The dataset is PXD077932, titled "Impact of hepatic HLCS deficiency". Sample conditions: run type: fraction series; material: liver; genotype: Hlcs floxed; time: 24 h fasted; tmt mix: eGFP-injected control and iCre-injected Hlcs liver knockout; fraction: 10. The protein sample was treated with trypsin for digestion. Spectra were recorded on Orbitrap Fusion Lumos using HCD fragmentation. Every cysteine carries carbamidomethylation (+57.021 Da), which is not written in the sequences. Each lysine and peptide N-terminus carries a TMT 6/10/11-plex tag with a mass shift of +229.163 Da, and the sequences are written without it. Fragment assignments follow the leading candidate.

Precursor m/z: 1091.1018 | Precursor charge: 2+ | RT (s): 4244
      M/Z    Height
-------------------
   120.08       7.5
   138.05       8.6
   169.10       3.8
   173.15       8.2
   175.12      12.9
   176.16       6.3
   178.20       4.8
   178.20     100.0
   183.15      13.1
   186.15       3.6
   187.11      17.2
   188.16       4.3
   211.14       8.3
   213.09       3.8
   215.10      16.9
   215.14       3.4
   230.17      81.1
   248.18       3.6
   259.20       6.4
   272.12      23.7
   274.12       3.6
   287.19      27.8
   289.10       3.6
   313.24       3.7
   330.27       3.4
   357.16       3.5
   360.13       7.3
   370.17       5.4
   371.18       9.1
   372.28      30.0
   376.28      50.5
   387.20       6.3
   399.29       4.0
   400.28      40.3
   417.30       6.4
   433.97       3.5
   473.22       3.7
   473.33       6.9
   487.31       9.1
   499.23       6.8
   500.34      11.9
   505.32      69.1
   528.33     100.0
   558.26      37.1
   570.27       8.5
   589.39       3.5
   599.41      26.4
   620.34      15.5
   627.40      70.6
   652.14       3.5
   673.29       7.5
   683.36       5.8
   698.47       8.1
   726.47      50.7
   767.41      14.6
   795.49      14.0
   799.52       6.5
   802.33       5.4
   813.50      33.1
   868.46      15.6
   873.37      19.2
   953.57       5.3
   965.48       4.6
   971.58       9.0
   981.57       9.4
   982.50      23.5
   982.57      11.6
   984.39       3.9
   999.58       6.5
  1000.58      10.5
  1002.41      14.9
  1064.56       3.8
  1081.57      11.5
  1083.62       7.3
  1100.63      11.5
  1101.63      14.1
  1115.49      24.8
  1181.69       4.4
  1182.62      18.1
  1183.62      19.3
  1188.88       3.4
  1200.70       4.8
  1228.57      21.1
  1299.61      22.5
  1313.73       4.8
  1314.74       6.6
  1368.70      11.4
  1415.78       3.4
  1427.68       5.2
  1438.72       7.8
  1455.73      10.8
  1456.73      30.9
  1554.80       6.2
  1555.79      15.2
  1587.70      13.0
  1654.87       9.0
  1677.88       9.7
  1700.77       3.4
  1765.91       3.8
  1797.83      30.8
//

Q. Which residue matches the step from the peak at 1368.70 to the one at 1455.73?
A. Gap 87.03: serine (S), residue mass 87.03.

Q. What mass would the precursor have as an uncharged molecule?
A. Multiplying (m/z − 1.00728) by 2 gives a neutral mass of 2180.189 Da.

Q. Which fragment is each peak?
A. imm(F) (120.08) | internal-VS-H2O (169.10) | internal-VS (187.11) | whole tag (230.17) | a1 (259.20) | internal-SW (274.12) | b1 (287.19) | a2 (372.28) | y1 (376.28) | internal-WTV (387.20) | b2 (400.28) | y2-H2O (487.31) | a3 (500.34) | y2 (505.32) | b3 (528.33) | a4 (599.41) | y3 (620.34) | b4 (627.40) | a5 (698.47) | b5 (726.47) | y4 (767.41) | b6-H2O (795.49) | b6 (813.50) | y5 (868.46) | y6-NH3 (965.48) | a7 (971.58) | b7-H2O (981.57) | y6 (982.50) | b7-H2O 13C (982.57) | b7 (999.58) | y7 (1081.57) | b8 (1100.63) | b8 13C (1101.63) | b9-H2O (1181.69) | y8 (1182.62) | y8 13C (1183.62) | b10 (1313.73) | b10 13C (1314.74) | y9 (1368.70) | y10-NH3 (1438.72) | y10 (1455.73) | y11 (1554.80)

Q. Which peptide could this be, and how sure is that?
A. GIQVVSWTVNTFDEK [high]

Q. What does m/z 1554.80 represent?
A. Ion: y11. m/z: 1554.80. Corresponds to the last 11 residues (VSWTVNTFDEK), charge 1+.

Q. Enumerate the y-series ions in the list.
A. y1, y2, y3, y4, y5, y6, y7, y8, y9, y10 and y11.

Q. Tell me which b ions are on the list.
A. b1, b2, b3, b4, b5, b6, b7, b8 and b10.